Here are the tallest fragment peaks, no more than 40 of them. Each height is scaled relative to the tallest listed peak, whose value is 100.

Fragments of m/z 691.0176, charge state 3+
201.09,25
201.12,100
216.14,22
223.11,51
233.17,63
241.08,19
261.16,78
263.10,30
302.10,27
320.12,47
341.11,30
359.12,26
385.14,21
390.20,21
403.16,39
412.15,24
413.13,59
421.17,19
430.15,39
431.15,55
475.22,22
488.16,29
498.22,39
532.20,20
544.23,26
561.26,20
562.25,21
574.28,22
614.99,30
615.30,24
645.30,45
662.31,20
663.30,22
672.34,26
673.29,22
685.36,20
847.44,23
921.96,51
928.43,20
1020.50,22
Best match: DIPSRTEEPSEKKVPLDM
Confidence: 0.90
PTMs: none | Molecular formula: C88H147N23O32S | Mass error: +0.3 ppm | Taxon: Homo sapiens | Observed mass: 2070.031 Da
Fragment ions:
201.12	a2
475.22	y4
574.28	y5
685.36	y6-NH3
847.44	b15++
921.96	y16++
928.43	b8

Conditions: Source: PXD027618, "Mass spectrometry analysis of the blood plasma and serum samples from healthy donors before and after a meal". organism=Homo sapiens. The peptides were measured without protease digestion. The measurements were made on Q Exactive HF.